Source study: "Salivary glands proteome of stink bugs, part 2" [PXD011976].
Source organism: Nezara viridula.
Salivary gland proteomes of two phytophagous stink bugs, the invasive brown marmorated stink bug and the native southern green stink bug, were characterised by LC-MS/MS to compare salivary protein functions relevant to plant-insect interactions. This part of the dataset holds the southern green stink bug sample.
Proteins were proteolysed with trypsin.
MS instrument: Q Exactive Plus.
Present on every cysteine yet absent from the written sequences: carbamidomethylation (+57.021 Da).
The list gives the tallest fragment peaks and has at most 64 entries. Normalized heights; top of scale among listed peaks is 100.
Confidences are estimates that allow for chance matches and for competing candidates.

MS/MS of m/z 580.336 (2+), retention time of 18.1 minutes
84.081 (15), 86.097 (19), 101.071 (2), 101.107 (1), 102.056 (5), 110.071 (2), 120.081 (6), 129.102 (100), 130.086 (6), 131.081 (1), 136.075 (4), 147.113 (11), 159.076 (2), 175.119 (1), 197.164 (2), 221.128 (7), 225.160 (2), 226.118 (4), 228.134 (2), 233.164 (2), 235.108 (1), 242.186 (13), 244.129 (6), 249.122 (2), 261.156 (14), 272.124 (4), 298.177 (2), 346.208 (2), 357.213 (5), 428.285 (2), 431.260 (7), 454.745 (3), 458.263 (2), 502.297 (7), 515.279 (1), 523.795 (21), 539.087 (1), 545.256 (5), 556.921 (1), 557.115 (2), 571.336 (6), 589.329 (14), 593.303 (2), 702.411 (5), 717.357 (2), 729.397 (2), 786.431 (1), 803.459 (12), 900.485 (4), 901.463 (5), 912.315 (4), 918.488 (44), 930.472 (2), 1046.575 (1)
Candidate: LKDTLSAGINK
P(correct): 0.99
PTMs: none
Matched intensity: 82%
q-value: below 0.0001
Taxon: Nezara viridula
Neutral mass: 1158.657 Da
Ions assigned: {"imm(K-NH3)": 84.081, "imm(L/I)": 86.097, "imm(K)": 101.107, "y1-H2O+": 129.102, "y1-NH3+": 130.086, "internal SA-CO": 131.081, "y1+": 147.113, "internal SA": 159.076, "b2-NH3+": 225.160, "internal IN": 228.134, "b2+": 242.186, "y2-NH3+": 244.129, "y2+": 261.156, "b3+": 357.213, "y4+": 431.260, "b4+": 458.263, "y5+": 502.297, "y10-NH3++": 515.279, "y10++": 523.795, "b5+": 571.336, "y6+": 589.329, "y7+": 702.411, "b8+": 786.431, "y8+": 803.459, "y9-H2O+": 900.485, "y9-NH3+": 901.463, "y9+": 918.488, "y10+": 1046.575}